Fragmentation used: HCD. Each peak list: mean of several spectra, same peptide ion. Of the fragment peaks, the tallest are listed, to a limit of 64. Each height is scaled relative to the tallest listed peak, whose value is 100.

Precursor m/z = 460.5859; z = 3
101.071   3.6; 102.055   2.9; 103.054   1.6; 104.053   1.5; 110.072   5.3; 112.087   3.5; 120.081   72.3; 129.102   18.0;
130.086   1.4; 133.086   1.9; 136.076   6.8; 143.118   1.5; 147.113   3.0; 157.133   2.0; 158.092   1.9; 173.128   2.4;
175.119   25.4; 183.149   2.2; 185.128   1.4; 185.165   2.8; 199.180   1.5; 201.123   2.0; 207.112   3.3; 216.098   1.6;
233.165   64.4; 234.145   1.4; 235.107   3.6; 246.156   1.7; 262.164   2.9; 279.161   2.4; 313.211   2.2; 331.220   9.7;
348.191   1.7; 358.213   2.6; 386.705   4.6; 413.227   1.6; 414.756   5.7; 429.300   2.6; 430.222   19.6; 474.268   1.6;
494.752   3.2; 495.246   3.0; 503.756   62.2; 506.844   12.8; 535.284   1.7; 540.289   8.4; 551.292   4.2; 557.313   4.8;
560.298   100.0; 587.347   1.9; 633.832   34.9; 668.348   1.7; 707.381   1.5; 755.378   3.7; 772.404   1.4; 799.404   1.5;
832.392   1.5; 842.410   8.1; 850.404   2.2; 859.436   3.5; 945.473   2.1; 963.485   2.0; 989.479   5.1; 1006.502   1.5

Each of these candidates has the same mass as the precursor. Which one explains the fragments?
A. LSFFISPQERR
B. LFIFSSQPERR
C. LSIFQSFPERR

B, LFIFSSQPERR.

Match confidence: very strong
Fragment matches: [(560.298, "y9²⁺"), (120.081, "immonium F"), (233.165, "a2"), (503.756, "y8²⁺"), (633.832, "y10²⁺"), (175.119, "y1"), (430.222, "y7²⁺"), (331.220, "y2"), (540.289, "y4-NH3"), (842.410, "y7-NH3"), (989.479, "y8-NH3"), (557.313, "y4"), (386.705, "y6²⁺"), (551.292, "y9-H2O²⁺"), (755.378, "y6-NH3"), (235.107, "internal FS"), (101.071, "immonium Q"), (112.087, "immonium R-NH3"), (859.436, "y7"), (207.112, "internal FS-CO"), (494.752, "y8-H2O²⁺"), (495.246, "y8-NH3²⁺"), (102.055, "immonium E"), (279.161, "y4²⁺"), (313.211, "y2-H2O"), (158.092, "y1-NH3"), (348.191, "internal IFS"), (668.348, "y5-NH3"), (216.098, "internal SQ"), (1006.502, "y8"), (772.404, "y6")]